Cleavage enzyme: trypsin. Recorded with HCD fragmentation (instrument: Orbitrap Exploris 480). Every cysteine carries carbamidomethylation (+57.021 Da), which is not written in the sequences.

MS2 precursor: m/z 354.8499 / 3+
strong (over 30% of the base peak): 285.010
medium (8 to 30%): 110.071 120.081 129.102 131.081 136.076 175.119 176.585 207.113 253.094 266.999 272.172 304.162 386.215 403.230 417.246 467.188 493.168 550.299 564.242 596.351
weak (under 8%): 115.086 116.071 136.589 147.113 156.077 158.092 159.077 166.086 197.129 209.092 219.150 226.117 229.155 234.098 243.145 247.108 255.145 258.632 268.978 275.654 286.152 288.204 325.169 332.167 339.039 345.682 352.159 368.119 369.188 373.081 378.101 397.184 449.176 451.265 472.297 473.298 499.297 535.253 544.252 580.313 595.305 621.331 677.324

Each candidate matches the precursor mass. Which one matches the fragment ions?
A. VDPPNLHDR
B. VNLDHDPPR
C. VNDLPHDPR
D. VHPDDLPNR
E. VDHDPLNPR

E, VDHDPLNPR. Matches among the b and y ions: 1 for A, 3 for B, 3 for C, 5 for D and 12 for E.

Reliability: very high, 99%
Assignments: 110.071 = imm H; 136.589 = y2++; 158.092 = y1-NH3; 175.119 = y1; 176.585 = b3++; 234.098 = b4++; 255.145 = y2-NH3; 272.172 = y2; 352.159 = b3; 368.119 = int(DHD); 369.188 = y3-NH3; 386.215 = y3; 449.176 = b4-H2O; 467.188 = b4; 499.297 = y4; 564.242 = b5; 596.351 = y5; 677.324 = b6